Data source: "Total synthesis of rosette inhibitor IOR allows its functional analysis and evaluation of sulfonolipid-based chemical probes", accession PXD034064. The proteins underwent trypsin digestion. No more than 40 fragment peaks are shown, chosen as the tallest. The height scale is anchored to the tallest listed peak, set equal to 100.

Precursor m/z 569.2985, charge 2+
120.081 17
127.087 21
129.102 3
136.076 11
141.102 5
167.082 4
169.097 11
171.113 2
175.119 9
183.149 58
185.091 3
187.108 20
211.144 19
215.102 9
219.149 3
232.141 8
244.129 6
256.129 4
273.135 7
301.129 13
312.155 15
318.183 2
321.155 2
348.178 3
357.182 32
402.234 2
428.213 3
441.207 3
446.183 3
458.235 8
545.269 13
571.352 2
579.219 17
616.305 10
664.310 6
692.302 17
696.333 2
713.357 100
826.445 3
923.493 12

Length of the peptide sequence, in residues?
Length: 11 residues.

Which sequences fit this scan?
DVPIPASPEGR
ID confidence: 99%

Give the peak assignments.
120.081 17 ?
127.087 21 ?
129.102 3 ?
136.076 11 ?
141.102 5 internal PA-CO
167.082 4 internal SP-H2O
169.097 11 internal PA
171.113 2 ?
175.119 9 y1
183.149 58 internal PI-CO
185.091 3 internal SP
187.108 20 a2
211.144 19 internal PI
215.102 9 b2
219.149 3 ?
232.141 8 y2
244.129 6 ?
256.129 4 internal PAS
273.135 7 y5²⁺
301.129 13 ?
312.155 15 b3
318.183 2 ?
321.155 2 ?
348.178 3 y7-H2O²⁺
357.182 32 y7²⁺
402.234 2 ?
428.213 3 ?
441.207 3 y4-NH3
446.183 3 ?
458.235 8 y4
545.269 13 y5
571.352 2 ?
579.219 17 ?
616.305 10 y6
664.310 6 ?
692.302 17 ?
696.333 2 y7-NH3
713.357 100 y7
826.445 3 y8
923.493 12 y9